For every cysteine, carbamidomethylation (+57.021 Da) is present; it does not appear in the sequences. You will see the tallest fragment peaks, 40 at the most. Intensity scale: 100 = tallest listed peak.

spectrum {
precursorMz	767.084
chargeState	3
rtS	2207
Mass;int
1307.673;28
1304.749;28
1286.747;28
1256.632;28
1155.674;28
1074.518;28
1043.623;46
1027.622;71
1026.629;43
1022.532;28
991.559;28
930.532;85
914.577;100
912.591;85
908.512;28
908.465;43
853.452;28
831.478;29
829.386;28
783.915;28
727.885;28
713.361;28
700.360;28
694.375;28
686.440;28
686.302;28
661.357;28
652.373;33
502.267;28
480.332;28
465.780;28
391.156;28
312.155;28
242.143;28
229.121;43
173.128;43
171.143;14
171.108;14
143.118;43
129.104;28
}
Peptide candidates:
  LHVDVPLGVIFSNPTIESFSK [0.90]
Mods: none
Molecular formula: C107H167N25O31
Cleavages seen: 6 of 20
Measured neutral mass: 2298.230 Da
Order not shown by the fragments: L1-P6, L7-G8, F11-S12, P14-K21
Fragment ions: y8 = 908.465, y9 = 1022.532, y11 = 1256.632, b6 = 661.357, b8 = 831.478, b9 = 930.532, b9(2+) = 465.780, b10 = 1043.623, y1-H2O = 129.104, int(DVP) = 312.155

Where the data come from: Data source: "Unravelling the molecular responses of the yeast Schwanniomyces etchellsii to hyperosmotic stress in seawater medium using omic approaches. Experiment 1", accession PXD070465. The sample: organism: Schwanniomyces etchellsii; strain: CECT 11406; material: yeast cells. Digestion: trypsin. Recorded on TripleTOF 6600+.